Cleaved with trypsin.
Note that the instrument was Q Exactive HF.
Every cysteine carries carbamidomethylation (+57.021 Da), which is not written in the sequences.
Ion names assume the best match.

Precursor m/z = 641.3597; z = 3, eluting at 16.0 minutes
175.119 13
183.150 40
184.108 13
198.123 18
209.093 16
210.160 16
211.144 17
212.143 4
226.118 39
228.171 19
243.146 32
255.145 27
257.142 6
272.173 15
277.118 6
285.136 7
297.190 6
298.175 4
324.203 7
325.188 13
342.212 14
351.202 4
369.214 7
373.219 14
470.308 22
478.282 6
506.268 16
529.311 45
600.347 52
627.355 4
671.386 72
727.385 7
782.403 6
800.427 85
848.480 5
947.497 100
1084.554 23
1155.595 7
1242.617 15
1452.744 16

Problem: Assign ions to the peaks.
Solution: 175.119 y1; 272.173 y2; 373.219 y3; 529.311 y5; 600.347 y6; 671.386 y7; 800.427 y8; 947.497 y9; 1084.554 y10; 1155.595 y11; 1242.617 y12; 1452.744 y14; 228.171 b2; 342.212 b3; 470.308 b4; 255.145 y2-NH3; 210.160 b2-H2O; 211.144 b2-NH3; 324.203 b3-H2O; 325.188 b3-NH3; 243.146 internal NK; 257.142 internal HF-CO; 277.118 internal FE; 285.136 internal HF; 298.175 internal PLS; 369.214 internal PLSA

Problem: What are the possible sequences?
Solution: KVNKPLSAHFEAAGVTPR
P(correct): 99%